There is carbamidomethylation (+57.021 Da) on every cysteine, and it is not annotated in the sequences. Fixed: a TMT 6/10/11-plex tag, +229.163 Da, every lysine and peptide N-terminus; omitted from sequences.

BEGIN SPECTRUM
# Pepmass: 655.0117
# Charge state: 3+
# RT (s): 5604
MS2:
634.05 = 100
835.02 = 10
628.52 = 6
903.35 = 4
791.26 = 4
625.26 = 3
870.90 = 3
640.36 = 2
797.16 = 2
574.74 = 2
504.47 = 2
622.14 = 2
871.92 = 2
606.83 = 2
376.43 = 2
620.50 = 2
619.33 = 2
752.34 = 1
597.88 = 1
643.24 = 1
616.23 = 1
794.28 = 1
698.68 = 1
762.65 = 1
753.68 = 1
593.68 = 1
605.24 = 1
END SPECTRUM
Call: M[Oxidation]REWFSETFQK
Est. probability: 80%
Runners-up: n/a
Neutral mass: 1962.013 Da
Fragment matches: 504.47 (y2) | 376.43 (y1)

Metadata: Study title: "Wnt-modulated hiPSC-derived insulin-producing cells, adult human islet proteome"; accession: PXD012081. The sample material stems from Homo sapiens. Experimental condition: run type: fraction series; material: hiPSC-derived pancreatic endocrine cells and adult pancreatic islets (mixed in TMT pool); extract: basic pH reversed-phase peptide fraction. Proteolysis was carried out with trypsin. Instrument used: Orbitrap Fusion. Fragmentation used: CID. Low-resolution MS/MS; allow 0.5 m/z on fragment masses.